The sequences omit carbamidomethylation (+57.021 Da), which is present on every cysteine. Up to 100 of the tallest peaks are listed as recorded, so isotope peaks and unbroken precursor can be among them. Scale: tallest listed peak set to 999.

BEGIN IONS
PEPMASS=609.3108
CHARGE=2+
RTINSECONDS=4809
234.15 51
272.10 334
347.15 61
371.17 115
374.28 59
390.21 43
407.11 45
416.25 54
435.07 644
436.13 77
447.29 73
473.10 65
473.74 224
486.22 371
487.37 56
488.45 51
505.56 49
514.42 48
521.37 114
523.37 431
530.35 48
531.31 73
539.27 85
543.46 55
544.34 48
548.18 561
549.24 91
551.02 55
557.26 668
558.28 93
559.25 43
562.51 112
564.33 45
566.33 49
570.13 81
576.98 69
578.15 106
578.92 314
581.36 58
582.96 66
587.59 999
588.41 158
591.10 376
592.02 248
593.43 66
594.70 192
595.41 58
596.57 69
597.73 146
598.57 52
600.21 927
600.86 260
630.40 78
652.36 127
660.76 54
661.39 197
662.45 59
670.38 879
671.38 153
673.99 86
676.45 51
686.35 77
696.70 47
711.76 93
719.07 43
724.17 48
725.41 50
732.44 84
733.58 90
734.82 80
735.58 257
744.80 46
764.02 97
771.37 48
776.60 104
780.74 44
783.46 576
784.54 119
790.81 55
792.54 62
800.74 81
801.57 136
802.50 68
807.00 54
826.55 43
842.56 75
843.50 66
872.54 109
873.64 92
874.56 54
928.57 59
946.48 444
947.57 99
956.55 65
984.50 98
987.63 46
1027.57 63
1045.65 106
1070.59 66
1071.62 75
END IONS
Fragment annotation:
234.15,y2
371.17,y3
486.22,y4
557.26,y5
670.38,y6
783.46,y7
946.48,y8
473.74,y8^2
1045.65,y9
523.37,y9^2
272.10,b2
435.07,b3
548.18,b4
661.39,b5
732.44,b6
984.50,b8
1071.62,b9
539.27,y5-H2O
652.36,y6-H2O
928.57,y8-H2O
1027.57,y9-H2O
530.35,b4-H2O
407.11,a3
600.21,precursor-H2O^2
436.13,b3 iso1
487.37,y4 iso1
549.24,b4 iso1
558.28,y5 iso1
662.45,b5 iso1
671.38,y6 iso1
784.54,y7 iso1
947.57,y8 iso1
Top candidate: (carb)-EVYLLADHSK
Chance of being right: 0.90
Modified residues: carbamylation on the N-terminus
Precursor error: -1.4 ppm
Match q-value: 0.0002
Species: Bacillus subtilis
Precursor neutral mass: 1216.607 Da
Residues whose order the peaks leave open: none

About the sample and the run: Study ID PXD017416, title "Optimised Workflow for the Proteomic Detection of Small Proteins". This one is from Bacillus subtilis subsp. subtilis str. 168. Conditions of this sample: strain: 168 trp+; material: cells; extract: Lys-C digest; method: LTQ Orbitrap Elite, CID. The data were collected using CID fragmentation. MS2 resolution: low (0.5 m/z tolerance).